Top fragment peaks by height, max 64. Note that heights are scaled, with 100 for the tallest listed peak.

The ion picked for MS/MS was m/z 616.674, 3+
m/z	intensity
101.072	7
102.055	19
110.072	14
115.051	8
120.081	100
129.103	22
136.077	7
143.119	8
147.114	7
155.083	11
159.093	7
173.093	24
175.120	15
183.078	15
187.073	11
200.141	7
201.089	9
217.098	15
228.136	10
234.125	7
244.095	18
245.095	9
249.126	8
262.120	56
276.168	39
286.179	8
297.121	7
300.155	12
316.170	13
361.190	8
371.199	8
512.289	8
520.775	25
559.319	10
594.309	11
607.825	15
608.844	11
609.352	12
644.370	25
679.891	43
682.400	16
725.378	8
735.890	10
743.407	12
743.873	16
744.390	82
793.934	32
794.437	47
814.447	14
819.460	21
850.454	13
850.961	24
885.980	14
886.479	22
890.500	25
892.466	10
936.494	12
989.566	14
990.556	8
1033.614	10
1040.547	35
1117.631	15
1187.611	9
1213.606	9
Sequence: FNVEAAVQVAHAVTVHR [near certain]
Calculated monoisotopic mass: 1846.9802 Da; Explained intensity: 53%
Peak labels:
175.120	y1 +R
512.289	y4 +TVH
682.400	y6 +AV
819.460	y7 +H
890.500	y8 +A
989.566	y9 +V
1117.631	y10 +Q
559.319	y10^2+
608.844	y11^2+ +V
644.370	y12^2+ +A
679.891	y13^2+ +A
793.934	y15^2+ +VE
850.961	y16^2+ +N
262.120	b2 +FN
361.190	b3 +V
735.890	y14-17^2+
245.095	b2-17
234.125	a2
173.093	internal EA-28
183.078	internal EA-18
200.141	internal VQ-28
201.089	internal EA
228.136	internal VQ
300.155	internal VEA
101.072	Q immonium
102.055	E immonium
110.072	H immonium
120.081	F immonium
794.437	y15^2+ M+1

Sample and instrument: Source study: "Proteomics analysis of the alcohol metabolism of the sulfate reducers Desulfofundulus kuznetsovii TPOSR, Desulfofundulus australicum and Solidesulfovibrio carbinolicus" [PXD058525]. The sample was digested using trypsin. Instrument and fragmentation method: Orbitrap Exploris 480, HCD.